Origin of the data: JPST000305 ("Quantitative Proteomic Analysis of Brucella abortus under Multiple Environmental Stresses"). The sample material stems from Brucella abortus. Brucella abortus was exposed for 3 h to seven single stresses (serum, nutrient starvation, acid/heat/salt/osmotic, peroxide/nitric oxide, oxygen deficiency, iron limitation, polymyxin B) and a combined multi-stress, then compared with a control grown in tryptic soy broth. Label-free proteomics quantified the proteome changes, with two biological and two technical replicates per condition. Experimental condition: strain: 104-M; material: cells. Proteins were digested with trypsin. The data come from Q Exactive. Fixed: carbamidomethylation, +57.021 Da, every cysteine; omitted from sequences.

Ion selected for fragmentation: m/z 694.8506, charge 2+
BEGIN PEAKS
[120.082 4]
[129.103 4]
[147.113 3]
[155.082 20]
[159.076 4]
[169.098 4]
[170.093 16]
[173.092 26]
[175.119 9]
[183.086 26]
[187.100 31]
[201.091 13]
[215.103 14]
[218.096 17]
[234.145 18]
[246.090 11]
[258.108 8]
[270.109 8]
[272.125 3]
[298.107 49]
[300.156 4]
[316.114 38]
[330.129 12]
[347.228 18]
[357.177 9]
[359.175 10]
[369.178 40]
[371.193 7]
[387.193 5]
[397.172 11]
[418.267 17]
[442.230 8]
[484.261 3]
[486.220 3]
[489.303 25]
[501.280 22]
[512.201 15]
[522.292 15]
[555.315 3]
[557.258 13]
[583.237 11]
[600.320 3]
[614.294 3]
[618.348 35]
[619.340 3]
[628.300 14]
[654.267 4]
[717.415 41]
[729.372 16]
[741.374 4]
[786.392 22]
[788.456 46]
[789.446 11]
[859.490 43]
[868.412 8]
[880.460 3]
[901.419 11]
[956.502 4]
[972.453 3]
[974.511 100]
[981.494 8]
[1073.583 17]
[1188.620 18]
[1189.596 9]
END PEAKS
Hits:
#1 EADVDAAVEAALSK: very high, 99%
Mods: none; Chemical formula: C58H97N15O24; Monoisotopic mass: 1387.6831 Da; Mass error: +2.6 ppm; Cleavages seen: 12 of 13; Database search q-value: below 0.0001; Taxon: Brucella abortus; Precursor neutral mass: 1387.687 Da
Labelled peaks:
m/z 974.511: y10
m/z 298.107: b3-H2O
m/z 788.456: y8
m/z 859.490: y9
m/z 717.415: y7
m/z 316.114: b3
m/z 618.348: y6
m/z 173.092: a2
m/z 489.303: y5
m/z 1188.620: y12
m/z 347.228: y3
m/z 234.145: y2
m/z 418.267: y4
m/z 1073.583: y11
m/z 512.201: b5-H2O
m/z 215.103: internal-DV
m/z 330.129: internal-DVD
m/z 583.237: b6-H2O
m/z 397.172: b4-H2O
m/z 357.177: internal-VDAA
m/z 258.108: internal-DAA
m/z 371.193: internal-AAVE
m/z 956.502: y10-H2O
m/z 300.156: internal-AVE
m/z 129.103: y1-H2O
m/z 654.267: b7-H2O
m/z 272.125: internal-EAA
m/z 147.113: y1